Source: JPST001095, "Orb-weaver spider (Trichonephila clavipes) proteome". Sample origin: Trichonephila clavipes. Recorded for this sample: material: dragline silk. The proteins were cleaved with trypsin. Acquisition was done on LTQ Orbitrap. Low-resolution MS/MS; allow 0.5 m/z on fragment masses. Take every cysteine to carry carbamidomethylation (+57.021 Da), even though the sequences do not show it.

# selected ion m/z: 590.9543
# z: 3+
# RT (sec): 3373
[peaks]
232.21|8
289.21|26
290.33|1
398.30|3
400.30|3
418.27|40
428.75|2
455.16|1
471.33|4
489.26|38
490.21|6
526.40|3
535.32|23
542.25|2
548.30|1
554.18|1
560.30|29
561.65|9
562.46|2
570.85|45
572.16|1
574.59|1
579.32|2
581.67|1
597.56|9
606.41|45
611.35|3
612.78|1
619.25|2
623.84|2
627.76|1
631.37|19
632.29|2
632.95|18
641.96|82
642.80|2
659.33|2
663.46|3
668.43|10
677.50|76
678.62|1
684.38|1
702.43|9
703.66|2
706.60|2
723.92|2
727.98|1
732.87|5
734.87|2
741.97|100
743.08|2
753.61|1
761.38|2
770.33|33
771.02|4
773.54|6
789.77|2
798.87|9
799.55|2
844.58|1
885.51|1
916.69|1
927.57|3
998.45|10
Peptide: GRGPGGESSAAAAAAAAEGGR
ID confidence: near certain
PTMs: none; Elemental formula: C69H115N27O28; Calculated mass: 1769.8405 Da; Precursor mass error: +0.3 ppm; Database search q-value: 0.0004; Measured neutral mass: 1769.841 Da; Order not shown by the fragments: G1-E7, S8-A11
Fragment annotation: 232.21 (y2), 289.21 (y3), 400.30 (y4-H2O), 418.27 (y4), 471.33 (y5-H2O), 489.26 (y5), 490.21 (y5 isotope), 526.40 (b13-H2O^2+), 535.32 (b13^2+), 542.25 (y6-H2O), 560.30 (y6), 570.85 (b14^2+), 597.56 (b15-H2O^2+), 606.41 (b15^2+), 611.35 (b7), 631.37 (y7), 632.29 (y7 isotope), 632.95 (b16-H2O^2+), 641.96 (b16^2+), 668.43 (b17-H2O^2+), 677.50 (b17^2+), 702.43 (y8), 732.87 (b18-H2O^2+), 741.97 (b18^2+), 770.33 (b19^2+), 773.54 (y9), 798.87 (b20^2+), 927.57 (b11), 998.45 (b12)